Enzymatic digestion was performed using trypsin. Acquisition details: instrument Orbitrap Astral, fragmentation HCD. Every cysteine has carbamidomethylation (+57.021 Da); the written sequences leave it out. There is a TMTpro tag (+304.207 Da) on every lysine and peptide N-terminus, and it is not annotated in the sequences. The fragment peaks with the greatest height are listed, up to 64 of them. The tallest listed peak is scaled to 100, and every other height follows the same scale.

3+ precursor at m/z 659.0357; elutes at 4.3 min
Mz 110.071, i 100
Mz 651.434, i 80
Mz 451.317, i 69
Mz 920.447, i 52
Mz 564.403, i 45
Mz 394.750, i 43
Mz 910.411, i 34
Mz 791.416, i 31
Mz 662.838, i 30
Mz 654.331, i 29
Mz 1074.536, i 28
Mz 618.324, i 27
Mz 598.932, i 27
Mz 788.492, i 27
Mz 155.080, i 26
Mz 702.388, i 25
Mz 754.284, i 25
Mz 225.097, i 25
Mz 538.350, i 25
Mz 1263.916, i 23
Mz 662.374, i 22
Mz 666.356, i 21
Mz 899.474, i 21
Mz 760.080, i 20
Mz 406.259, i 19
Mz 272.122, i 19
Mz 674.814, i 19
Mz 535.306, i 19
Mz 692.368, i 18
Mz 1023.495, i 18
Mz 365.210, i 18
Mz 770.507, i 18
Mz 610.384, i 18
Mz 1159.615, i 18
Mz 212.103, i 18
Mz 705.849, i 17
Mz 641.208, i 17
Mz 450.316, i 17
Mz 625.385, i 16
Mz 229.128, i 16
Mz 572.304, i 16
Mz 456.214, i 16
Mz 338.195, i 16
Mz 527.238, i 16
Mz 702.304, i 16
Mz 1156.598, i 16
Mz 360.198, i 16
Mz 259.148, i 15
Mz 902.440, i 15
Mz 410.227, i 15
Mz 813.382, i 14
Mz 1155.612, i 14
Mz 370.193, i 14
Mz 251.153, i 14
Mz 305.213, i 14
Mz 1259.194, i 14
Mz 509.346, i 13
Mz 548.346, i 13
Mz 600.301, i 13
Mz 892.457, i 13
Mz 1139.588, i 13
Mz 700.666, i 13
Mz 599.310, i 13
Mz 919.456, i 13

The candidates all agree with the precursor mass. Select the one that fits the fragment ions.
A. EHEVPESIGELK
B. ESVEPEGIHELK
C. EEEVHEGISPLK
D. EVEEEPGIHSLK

D. For the b and y ions, the match counts are 2 for A, 2 for B, 3 for C and 10 for D.

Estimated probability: 99%
Peak assignments:
  451.317 y1
  564.403 y2
  651.434 y3
  788.492 y4
  394.750 y4++
  662.374 b3
  791.416 b4
  920.447 b5
  1074.536 b7
  662.838 b9++
  902.440 b5-H2O
  406.259 a1
  892.457 a5
  110.071 Imm-H
  305.213 tag ion